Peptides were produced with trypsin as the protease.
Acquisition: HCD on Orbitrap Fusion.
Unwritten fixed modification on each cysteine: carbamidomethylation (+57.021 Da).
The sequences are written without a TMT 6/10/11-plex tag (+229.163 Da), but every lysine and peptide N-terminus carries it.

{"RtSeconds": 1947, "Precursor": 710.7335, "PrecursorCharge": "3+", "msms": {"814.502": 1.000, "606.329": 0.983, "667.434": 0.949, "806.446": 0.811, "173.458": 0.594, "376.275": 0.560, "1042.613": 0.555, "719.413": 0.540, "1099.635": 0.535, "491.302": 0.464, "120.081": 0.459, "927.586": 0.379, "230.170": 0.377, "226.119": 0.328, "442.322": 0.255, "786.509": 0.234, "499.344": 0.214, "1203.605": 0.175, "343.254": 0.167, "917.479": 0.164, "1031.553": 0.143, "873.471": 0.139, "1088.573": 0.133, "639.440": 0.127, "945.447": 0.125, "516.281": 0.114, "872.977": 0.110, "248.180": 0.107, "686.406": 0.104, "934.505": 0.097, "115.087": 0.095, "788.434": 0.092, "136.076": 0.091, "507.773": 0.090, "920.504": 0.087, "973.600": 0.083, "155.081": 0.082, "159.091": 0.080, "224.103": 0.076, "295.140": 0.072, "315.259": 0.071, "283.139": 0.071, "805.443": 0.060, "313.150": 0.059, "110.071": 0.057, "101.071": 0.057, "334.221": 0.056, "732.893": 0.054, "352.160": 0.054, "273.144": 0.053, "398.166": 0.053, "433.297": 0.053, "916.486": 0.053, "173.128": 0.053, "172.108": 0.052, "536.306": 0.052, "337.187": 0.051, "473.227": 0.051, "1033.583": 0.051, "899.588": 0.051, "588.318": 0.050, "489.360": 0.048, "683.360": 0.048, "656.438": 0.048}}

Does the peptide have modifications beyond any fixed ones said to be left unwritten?
No, nothing to report.

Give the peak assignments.
y1 +K 376.275, y2 +D 491.302, y3 +D 606.329, y4 +L 719.413, y5 +S 806.446, y6 +Q 934.505, y7 +P 1031.553, y7++ 516.281, y8 +G 1088.573, y9 +D 1203.605, b1 +L 343.254, b2 +V 442.322, b3 +G 499.344, b5 +PA 667.434, b6 +F 814.502, b7 +L 927.586, b8 +D 1042.613, b9 +G 1099.635, y3-H2O 588.318, y5-H2O 788.434, y6-H2O 916.486, y6-NH3 917.479, y7-NH3++ 507.773, a1 315.259, a5 639.440, a6 786.509, a7 899.588, int(GP) 155.081, int(PQ) 226.119, int(GPQ) 283.139, int(PQS-H2O) 295.140, int(PQS) 313.150, int(DGPQ) 398.166, imm Q 101.071, imm F 120.081, cleaved tag 230.170

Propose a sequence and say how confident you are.
LVGPAFLDGPQSLDDK [high]

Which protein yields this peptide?
Protein SPATA31F1 (SPATA31F1, Q6ZU69), residues 1283 to 1298.

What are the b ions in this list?
b1, b2, b3, b5, b6, b7, b8 and b9.

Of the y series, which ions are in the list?
y1, y2, y3, y4, y5, y6, y7, y8 and y9.

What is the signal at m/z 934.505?
m/z 934.505 is labelled y6, which refers to the last 6 residues (QSLDDK), charge 1+.